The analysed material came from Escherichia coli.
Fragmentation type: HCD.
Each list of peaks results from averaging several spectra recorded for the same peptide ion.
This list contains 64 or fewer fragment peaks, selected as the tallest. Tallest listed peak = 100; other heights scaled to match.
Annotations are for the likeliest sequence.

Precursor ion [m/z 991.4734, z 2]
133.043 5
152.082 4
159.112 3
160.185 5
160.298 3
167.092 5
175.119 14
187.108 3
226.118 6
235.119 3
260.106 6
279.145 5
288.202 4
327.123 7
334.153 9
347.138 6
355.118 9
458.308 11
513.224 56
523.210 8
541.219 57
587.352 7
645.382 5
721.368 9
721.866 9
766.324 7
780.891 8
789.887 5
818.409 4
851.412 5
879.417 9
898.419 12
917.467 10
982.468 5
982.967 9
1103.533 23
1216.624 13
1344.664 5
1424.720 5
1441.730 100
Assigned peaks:
175.119 y1
288.202 y2
458.308 y4
587.352 y5
917.467 y8
1103.533 y10
1216.624 y11
1344.664 y12
1441.730 y13
721.368 y13^2
818.409 y15^2
898.419 y16^2
187.108 b2
347.138 b3
541.219 b5
766.324 b7
879.417 b8
780.891 y14-H2O^2
523.210 b5-H2O
159.112 a2
513.224 a5
851.412 a8
982.468 prec-H2O^2
982.967 prec-NH3^2
226.118 internal PQ
235.119 internal HP
260.106 internal VC[Carbamidomethyl]
355.118 internal C[Carbamidomethyl]GH
133.043 immonium C(cam)
721.866 y13^2 13C
What it could be:
1. SVC[Carbamidomethyl]GHPQLGESNEEAVIR 99%
Explained intensity: 89% | Cleavages seen: 11 of 17 | Order taken from the database: S1-V2, G4-H5, G9-E10, S11-E13, A15-V16